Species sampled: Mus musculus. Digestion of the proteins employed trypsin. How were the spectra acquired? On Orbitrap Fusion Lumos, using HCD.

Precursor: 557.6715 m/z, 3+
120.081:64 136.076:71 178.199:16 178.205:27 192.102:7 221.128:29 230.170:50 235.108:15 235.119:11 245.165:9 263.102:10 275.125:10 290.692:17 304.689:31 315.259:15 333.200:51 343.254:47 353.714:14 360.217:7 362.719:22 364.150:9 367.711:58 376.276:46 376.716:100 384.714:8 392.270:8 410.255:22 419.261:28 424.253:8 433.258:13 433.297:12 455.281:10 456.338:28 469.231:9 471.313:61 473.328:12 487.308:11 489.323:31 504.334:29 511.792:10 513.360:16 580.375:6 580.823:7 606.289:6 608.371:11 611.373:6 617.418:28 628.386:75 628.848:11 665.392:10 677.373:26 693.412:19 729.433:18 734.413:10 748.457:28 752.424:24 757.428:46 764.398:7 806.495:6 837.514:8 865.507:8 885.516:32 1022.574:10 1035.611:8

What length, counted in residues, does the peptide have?
Residues: 11.

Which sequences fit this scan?
(tmt)-LQHGSILGFP(ox)K(tmt) (fairly confident)

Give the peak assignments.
[(376.716, "b5^2"), (120.081, "imm(F)"), (471.313, "b2"), (367.711, "b5-H2O^2"), (333.200, "b4^2"), (230.170, "intact tag"), (343.254, "b1"), (376.276, "y1"), (489.323, "y2"), (304.689, "b3^2"), (752.424, "b5"), (693.412, "y4"), (315.259, "a1"), (433.258, "b6^2"), (608.371, "b3"), (734.413, "b5-H2O"), (665.392, "b4"), (245.165, "y2^2"), (865.507, "b6"), (424.253, "b6-H2O^2"), (1035.611, "b8"), (837.514, "a6"), (806.495, "y5"), (580.375, "a3")]